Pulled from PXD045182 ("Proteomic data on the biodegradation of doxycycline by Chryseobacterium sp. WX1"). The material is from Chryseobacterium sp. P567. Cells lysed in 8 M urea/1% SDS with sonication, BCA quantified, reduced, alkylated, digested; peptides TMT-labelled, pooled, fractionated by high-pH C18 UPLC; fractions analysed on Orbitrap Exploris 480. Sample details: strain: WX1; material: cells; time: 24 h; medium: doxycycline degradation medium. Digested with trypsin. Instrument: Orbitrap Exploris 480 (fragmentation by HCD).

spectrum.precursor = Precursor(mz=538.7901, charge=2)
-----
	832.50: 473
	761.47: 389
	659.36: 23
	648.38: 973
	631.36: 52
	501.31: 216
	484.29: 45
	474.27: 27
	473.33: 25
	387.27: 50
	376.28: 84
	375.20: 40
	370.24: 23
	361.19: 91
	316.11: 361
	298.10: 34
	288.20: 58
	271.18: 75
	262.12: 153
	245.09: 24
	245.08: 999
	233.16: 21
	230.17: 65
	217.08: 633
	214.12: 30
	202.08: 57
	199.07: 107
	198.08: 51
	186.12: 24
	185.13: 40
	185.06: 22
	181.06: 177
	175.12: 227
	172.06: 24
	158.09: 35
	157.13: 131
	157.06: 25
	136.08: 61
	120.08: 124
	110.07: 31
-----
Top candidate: DEAIFNVLR
Posterior probability: 99%
Calculated monoisotopic mass: 1075.5662 Da; Mass error: -0.5 ppm; Matched intensity: 87%; Backbone bonds with an ion: 7 of 8; Stretches of unproven order: D1-E2
Matched peaks: 245.08 = b_2; 648.38 = y_5; 217.08 = a_2; 832.50 = y_7; 761.47 = y_6; 316.11 = b_3; 175.12 = y_1; 501.31 = y_4; 262.12 = FN internal; 157.13 = AI-CO internal; 120.08 = Imm-F; 361.19 = FNV internal; 271.18 = y_2-NH3; 288.20 = y_2; 631.36 = y_5-NH3; 387.27 = y_3; 484.29 = y_4-NH3; 375.20 = IFN internal; 185.13 = AI internal; 158.09 = y_1-NH3; 298.10 = b_3-H2O; 214.12 = NV internal; 474.27 = IFNV internal; 186.12 = NV-CO internal; 370.24 = y_3-NH3